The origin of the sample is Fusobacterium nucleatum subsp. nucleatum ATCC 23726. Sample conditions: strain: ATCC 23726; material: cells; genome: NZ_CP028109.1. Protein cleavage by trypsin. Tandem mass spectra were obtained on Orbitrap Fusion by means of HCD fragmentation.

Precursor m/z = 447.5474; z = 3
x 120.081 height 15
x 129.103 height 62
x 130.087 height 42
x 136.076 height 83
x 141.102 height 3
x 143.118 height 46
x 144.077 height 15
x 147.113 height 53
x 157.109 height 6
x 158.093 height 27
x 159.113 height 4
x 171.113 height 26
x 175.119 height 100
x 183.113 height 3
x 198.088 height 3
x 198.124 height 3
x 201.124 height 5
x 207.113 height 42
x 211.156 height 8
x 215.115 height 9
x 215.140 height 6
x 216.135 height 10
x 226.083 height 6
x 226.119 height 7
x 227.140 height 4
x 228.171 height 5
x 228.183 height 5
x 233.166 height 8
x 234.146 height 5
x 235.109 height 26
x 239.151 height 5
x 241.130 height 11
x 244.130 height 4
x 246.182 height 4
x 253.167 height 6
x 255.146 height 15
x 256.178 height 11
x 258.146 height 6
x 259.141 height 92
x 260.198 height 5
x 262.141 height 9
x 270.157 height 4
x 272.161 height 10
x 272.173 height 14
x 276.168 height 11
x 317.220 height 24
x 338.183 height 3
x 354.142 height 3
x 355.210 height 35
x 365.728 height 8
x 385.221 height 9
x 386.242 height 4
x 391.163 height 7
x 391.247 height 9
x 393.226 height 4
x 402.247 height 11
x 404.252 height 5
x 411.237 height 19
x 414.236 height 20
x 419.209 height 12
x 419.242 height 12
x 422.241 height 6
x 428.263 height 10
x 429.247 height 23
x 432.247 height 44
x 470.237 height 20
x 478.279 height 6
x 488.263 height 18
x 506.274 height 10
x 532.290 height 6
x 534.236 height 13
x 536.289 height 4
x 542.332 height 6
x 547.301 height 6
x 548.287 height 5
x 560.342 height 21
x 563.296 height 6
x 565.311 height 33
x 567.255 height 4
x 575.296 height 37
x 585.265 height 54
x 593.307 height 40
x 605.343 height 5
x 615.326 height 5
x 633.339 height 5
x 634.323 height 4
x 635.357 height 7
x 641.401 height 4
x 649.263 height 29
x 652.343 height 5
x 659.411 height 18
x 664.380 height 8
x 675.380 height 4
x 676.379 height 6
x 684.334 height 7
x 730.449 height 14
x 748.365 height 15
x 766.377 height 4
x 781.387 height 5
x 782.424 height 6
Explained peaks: 175.12 -> y1, 272.17 -> y2, 419.21 -> y3, 534.24 -> y4, 649.26 -> y5, 256.18 -> b2, 419.24 -> b3, 506.27 -> b4, 593.31 -> b5, 157.11 -> y1-H2O, 158.09 -> y1-NH3, 255.15 -> y2-NH3, 355.21 -> y3-CH4SO, 470.24 -> y4-CH4SO, 585.27 -> y5-CH4SO, 684.33 -> y6-CH4SO, 239.15 -> b2-NH3, 120.08 -> b2-NH3^2+, 488.26 -> b4-H2O, 575.30 -> b5-H2O, 228.18 -> a2, 391.25 -> a3, 478.28 -> a4, 565.31 -> a5, 136.08 -> imm(Y)
Match: RVYSSVDDM[+15.9949]PR (firm)
PTMs: oxidation on M9
Molecular formula: C55H89N17O20S
Theoretical neutral mass: 1339.6190 Da
Precursor error: +1.0 ppm
Bond coverage: 9 of 10
Observed mass: 1339.620 Da
Stretches of unproven order: R1-V2